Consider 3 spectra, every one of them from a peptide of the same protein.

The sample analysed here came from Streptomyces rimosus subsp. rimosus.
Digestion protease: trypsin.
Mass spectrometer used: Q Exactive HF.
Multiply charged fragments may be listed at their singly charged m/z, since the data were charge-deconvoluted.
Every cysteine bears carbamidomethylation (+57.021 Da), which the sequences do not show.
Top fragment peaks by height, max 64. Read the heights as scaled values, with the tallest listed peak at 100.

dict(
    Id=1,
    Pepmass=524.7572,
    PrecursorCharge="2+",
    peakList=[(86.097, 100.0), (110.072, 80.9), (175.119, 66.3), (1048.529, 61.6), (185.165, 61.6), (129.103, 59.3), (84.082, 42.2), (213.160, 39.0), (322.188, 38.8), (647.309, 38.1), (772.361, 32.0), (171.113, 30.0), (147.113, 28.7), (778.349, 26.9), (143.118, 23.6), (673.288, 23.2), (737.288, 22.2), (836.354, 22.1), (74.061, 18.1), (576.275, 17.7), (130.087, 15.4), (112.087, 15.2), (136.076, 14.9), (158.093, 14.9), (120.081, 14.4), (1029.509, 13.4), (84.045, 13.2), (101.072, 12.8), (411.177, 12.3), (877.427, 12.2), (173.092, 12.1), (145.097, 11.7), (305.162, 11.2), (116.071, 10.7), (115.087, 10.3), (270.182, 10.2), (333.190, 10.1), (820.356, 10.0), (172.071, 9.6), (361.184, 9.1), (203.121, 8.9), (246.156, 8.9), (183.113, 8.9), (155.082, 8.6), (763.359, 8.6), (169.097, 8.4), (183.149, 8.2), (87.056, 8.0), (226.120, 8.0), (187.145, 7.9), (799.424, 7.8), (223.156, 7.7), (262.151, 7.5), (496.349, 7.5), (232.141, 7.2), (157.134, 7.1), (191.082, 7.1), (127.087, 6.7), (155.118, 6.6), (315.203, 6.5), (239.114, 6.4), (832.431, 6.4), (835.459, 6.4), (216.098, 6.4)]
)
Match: VLVNM[Oxidation]DEGR, probability 99%
Fragment annotation: {"175.119": "y1", "232.141": "y2", "361.184": "y3", "737.288": "y6", "836.354": "y7", "213.160": "b2", "158.093": "y1-NH3", "673.288": "y6-CH4SO", "772.361": "y7-CH4SO", "185.165": "a2", "84.045": "immonium E-H2O", "86.097": "immonium L/I", "87.056": "immonium N", "112.087": "immonium R-NH3"}

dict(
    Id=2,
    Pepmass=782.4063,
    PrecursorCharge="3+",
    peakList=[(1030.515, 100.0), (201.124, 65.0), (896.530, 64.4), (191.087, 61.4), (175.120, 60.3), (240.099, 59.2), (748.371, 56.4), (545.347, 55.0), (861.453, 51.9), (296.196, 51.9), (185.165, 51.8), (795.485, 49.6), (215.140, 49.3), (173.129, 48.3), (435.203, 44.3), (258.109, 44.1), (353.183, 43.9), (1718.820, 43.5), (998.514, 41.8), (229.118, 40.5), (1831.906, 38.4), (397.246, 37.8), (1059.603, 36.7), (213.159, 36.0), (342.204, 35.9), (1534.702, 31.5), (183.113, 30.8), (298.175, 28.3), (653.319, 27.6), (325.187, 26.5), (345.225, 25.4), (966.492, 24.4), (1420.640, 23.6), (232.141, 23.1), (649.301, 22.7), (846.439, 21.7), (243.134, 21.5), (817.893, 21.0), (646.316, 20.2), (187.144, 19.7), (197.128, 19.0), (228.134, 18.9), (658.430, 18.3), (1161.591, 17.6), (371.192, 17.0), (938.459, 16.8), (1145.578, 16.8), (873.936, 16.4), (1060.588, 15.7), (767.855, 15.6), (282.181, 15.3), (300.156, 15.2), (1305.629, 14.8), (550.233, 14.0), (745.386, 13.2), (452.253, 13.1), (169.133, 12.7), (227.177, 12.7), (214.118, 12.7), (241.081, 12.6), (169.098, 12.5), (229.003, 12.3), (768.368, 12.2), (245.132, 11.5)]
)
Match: VTLTVLDEDNWYTHISIIGR, probability 99%
Fragment annotation: {"175.120": "y1", "232.141": "y2", "345.225": "y3", "545.347": "y5", "658.430": "y6", "795.485": "y7", "896.530": "y8", "1059.603": "y9", "1718.820": "y14", "1831.906": "y15", "201.124": "b2", "183.113": "b2-H2O", "296.196": "b3-H2O", "397.246": "b4-H2O", "173.129": "a2"}

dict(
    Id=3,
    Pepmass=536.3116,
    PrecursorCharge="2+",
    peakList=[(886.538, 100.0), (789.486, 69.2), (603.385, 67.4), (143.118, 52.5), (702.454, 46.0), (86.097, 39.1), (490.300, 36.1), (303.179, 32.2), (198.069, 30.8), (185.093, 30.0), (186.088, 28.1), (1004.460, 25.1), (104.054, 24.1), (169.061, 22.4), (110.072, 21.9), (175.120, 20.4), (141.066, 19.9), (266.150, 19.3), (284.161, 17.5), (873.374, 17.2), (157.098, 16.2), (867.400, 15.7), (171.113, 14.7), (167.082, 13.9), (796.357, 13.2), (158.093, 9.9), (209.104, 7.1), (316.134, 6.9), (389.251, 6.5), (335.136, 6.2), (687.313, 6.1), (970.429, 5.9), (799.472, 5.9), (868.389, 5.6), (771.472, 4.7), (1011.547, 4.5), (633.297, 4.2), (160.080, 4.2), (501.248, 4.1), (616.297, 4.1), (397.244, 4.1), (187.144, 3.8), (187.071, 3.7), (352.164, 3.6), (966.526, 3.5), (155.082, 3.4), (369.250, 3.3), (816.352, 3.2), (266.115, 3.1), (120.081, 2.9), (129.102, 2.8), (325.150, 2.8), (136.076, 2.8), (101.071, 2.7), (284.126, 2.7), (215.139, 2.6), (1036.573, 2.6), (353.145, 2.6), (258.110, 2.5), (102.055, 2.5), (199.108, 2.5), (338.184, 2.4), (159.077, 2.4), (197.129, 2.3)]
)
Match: ANPSVITTLR, probability 99%
Fragment annotation: {"175.120": "y1", "389.251": "y3", "490.300": "y4", "603.385": "y5", "702.454": "y6", "789.486": "y7", "886.538": "y8", "186.088": "b2", "771.472": "y7-H2O", "169.061": "b2-NH3", "266.115": "b3-NH3", "352.164": "b4-H2O", "353.145": "b4-NH3", "158.093": "a2", "157.098": "int. PS-CO", "167.082": "int. PS-H2O", "185.093": "int. PS", "187.144": "int. IT-CO", "197.129": "int. IT-H2O", "215.139": "int. IT", "266.150": "int. PSV-H2O", "284.161": "int. PSV", "397.244": "int. PSVI", "86.097": "immonium L/I"}

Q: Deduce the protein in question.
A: Pyridoxamine 5'-phosphate oxidase (SRIMR7_10420, A0ABY3YYX6).

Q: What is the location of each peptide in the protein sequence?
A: ANPSVITTLR (17-26), VLVNMDEGR (45-53), VTLTVLDEDNWYTHISIIGR (65-84).

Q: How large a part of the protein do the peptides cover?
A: They cover 39 of 139 residues (28%).